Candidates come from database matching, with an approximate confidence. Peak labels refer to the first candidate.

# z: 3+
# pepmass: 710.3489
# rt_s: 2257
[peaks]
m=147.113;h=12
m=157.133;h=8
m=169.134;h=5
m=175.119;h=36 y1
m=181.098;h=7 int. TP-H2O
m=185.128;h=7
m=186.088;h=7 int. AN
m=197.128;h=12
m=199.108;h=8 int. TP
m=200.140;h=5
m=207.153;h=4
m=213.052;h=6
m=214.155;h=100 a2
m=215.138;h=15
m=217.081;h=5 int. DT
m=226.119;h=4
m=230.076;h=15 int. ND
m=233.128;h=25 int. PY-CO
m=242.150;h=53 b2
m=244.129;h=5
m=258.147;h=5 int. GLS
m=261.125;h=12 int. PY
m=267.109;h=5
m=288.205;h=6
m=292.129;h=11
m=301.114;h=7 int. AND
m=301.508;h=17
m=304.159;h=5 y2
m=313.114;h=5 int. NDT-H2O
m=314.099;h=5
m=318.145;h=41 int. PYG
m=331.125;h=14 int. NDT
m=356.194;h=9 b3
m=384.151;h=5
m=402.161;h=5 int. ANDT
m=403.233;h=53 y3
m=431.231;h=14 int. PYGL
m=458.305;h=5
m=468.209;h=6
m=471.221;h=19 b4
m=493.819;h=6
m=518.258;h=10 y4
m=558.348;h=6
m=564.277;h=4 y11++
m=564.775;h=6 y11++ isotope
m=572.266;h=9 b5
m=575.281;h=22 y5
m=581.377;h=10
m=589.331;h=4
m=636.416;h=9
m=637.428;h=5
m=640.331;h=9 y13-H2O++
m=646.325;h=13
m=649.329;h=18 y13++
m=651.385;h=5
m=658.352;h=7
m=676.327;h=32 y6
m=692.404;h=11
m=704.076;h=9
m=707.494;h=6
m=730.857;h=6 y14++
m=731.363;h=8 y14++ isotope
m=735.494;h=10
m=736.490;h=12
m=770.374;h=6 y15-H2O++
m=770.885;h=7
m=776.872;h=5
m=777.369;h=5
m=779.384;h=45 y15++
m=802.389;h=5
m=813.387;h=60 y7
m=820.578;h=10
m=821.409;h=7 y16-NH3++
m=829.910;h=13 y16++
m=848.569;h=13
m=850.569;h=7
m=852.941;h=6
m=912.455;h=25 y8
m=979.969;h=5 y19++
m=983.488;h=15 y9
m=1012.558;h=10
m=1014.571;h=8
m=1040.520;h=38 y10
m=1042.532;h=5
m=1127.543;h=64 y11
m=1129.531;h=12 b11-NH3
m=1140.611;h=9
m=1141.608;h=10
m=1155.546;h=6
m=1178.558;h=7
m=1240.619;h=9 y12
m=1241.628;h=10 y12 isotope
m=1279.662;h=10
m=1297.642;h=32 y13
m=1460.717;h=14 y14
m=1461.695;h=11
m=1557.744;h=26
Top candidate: [Carbamidomethyl]-IANDTPYGLSGAVHTGDVER [good]
Chemical formula: C90H141N27O33; Precursor error: +3.0 ppm; Backbone bonds with an ion: 19 of 19; From protein: Aldehyde dehydrogenase family protein (OGH68_20345, A0ABY6I9A5); Species: Streptomyces peucetius; Observed mass: 2128.025 Da

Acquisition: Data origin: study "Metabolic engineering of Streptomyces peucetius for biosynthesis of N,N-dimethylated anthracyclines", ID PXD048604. The sample was sourced from Streptomyces peucetius subsp. caesius. For digestion, trypsin was used. Note that the data were acquired on Q Exactive HF with HCD fragmentation.